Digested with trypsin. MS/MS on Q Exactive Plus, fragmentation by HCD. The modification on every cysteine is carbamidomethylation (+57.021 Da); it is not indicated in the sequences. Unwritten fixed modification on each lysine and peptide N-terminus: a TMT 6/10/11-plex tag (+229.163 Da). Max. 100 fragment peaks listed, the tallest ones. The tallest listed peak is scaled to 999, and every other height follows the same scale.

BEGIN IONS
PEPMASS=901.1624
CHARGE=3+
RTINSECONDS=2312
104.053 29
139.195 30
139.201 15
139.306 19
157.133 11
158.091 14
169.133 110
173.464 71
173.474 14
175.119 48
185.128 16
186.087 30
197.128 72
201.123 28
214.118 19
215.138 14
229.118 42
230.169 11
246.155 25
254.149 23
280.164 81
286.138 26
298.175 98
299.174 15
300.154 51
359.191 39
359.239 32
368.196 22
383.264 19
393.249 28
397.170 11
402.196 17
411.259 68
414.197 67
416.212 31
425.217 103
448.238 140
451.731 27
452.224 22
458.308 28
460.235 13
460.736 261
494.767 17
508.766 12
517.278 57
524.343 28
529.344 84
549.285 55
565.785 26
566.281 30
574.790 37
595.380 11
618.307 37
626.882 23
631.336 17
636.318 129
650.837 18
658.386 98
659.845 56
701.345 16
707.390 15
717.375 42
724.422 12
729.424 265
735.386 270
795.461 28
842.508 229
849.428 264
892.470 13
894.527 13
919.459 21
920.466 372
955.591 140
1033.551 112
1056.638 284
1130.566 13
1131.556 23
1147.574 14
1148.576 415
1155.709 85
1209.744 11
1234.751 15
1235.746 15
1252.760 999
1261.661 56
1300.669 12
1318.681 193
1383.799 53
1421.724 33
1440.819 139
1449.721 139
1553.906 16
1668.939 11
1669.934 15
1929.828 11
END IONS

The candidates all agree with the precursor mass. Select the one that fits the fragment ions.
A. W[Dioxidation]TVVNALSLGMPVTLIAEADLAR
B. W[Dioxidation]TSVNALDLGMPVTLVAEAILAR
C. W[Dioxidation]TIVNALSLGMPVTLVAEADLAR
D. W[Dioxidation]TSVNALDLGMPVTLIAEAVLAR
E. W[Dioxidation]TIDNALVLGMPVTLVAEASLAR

D
b and y ions matched to peaks: 5 for A, 24 for B, 5 for C, 28 for D and 7 for E.

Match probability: 90%
Ions assigned:
y12 1252.760
b8 1148.576
b6 920.466
y10 1056.638
b4 735.386
y7 729.424
b5 849.428
y8 842.508
b10 1318.681
b1 448.238
y9 955.591
b11 1449.721
y14 1440.819
b3 636.318
b7 1033.551
int(PV-28) 169.133
y6 658.386
int(PVT) 298.175
y11 1155.709
y5 529.344
int(PVT-18) 280.164
int(PV) 197.128
int(PVTL) 411.259
int(NALD) 414.197
b9 1261.661
b2 549.285
y13 1383.799
int(ALD) 300.154
y1 175.119
b4-18 717.375
int(LD) 229.118
b3-18 618.307
a11 1421.724
y3 359.239
int(NA) 186.087
imm. M 104.053
int(PVTLI) 524.343
y4 458.308
int(VT) 201.123
int(DLG) 286.138
y2 246.155
b8-17 1131.556
y12(2+) 626.882
int(VN) 214.118
int(TSVN) 402.196
int(AL) 185.128
y15 1553.906
y12-18 iso1 1235.746
y12-18 1234.751
y16 iso1 1669.934
a4 707.390
int(TL) 215.138
y1-17 158.091
b8-18 1130.566
a6 892.470
b10-18 1300.669
int(AL-28) 157.133
tag ion 230.169
int(PVTLIA) 595.380
y16 1668.939